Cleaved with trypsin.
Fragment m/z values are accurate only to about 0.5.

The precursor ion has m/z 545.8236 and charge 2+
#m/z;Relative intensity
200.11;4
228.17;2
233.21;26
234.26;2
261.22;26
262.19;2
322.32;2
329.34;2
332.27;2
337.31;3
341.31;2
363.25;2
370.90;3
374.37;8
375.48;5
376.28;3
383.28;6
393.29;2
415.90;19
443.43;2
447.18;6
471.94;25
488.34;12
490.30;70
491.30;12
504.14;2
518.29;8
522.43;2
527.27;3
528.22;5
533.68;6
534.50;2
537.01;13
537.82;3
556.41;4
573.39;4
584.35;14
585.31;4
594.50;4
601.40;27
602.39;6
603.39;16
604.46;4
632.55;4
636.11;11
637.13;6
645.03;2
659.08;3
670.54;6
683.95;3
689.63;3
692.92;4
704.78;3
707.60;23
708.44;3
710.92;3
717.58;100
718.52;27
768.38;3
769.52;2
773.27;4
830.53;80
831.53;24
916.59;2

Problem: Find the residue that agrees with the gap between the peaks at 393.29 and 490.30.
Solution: Subtraction gives 97.01, which matches the residue mass of proline (P) (97.05).

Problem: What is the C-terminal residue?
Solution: Arginine, written R.

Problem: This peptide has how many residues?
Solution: Residue count: 9.

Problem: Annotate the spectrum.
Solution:
233.21,a2
261.22,b2
322.32,y2
374.37,b3
393.29,y3
415.90,y7²⁺
488.34,b4
490.30,y4
491.30,y4 M+1
537.01,prec-H2O²⁺
573.39,a5
584.35,b5-NH3
585.31,b5-NH3 M+1
601.40,b5
602.39,b5 M+1
603.39,y5
604.46,y5 M+1
717.58,y6
718.52,y6 M+1
769.52,b7
830.53,y7
831.53,y7 M+1
916.59,b8

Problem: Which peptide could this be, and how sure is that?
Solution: FIINLPAFR [near certain]

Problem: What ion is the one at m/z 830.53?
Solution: The signal at m/z 830.53 corresponds to y7, namely the last 7 residues (INLPAFR), charge 1+.